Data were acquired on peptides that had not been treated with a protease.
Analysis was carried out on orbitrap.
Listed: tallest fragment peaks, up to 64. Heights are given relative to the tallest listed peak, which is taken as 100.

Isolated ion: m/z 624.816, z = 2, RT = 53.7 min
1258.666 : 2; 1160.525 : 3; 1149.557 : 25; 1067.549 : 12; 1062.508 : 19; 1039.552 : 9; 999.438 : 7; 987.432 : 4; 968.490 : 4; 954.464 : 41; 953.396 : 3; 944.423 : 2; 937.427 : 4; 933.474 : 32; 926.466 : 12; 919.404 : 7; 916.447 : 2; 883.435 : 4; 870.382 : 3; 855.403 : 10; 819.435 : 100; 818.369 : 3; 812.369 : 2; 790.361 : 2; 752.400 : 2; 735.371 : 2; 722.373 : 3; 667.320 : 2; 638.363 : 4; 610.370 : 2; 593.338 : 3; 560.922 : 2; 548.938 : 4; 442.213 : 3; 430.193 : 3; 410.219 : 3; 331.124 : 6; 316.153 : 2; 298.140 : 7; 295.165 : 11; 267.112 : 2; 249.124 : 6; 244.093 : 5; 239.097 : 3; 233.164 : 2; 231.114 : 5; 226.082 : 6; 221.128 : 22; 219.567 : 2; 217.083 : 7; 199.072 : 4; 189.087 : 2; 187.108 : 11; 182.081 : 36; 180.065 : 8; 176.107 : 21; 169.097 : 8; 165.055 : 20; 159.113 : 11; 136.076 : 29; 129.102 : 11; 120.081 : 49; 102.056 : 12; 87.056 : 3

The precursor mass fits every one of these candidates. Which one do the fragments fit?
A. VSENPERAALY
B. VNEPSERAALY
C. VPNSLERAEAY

(A)
Count the b and y ions that match: 16 for A, 9 for B and 3 for C.

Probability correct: 0.99
Interpreted peaks:
  182.081 y1+
  295.165 y2+
  593.338 y5+
  722.373 y6+
  819.435 y7+
  410.219 y7++
  933.474 y8+
  1062.508 y9+
  1149.557 y10+
  187.108 b2+
  316.153 b3+
  430.193 b4+
  883.435 b8+
  442.213 b8++
  954.464 b9+
  1067.549 b10+
  916.447 y8-NH3+
  169.097 b2-H2O+
  298.140 b3-H2O+
  937.427 b9-NH3+
  159.113 a2+
  926.466 a9+
  1039.552 a10+
  189.087 SE-CO internal
  199.072 SE-H2O internal
  217.083 SE internal
  226.082 EN-H2O internal
  244.093 EN internal
  331.124 SEN internal
  638.363 PERAAL internal
  87.056 imm N
  102.056 imm E
  136.076 imm Y